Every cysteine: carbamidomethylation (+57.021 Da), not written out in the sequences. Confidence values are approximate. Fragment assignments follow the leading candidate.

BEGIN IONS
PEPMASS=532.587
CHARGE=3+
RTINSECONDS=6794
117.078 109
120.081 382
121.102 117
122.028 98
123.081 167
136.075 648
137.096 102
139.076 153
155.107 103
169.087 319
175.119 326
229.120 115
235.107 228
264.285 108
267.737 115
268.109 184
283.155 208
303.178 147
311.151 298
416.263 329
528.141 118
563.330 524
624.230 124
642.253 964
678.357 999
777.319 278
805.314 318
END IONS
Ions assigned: 175.119 is y1+ | 303.178 is y2+ | 416.263 is y3+ | 563.330 is y4+ | 678.357 is y5+ | 311.151 is b2+ | 642.253 is b5+ | 805.314 is b6+ | 283.155 is a2+ | 777.319 is a6+ | 229.120 is internal ID | 120.081 is F immonium | 136.075 is Y immonium
First choice: (+26)-FHSEDYIDFLQR
Probability: 85%
Runners-up: nothing close
Calculated mass: 1594.7416 Da
Explained intensity: 73%
Backbone bonds with an ion: 8 of 11
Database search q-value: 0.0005
Source protein: Histone deacetylase 3 (Hdac3, O88895)
Residues: 61-72
Taxon: Mus musculus
Observed mass: 1594.739 Da
Order not shown by the fragments: F1-H2, S3-D5

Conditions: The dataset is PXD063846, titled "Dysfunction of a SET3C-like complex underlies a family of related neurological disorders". The biological source of the sample is Mus musculus. The sample: strain: Flp-In T-REx 293; material: cells; genotype: TBLR1 knockout; treatment: bait: wild-type TBLR1-mCherry. Protease used: trypsin. The spectra were recorded with HCD fragmentation.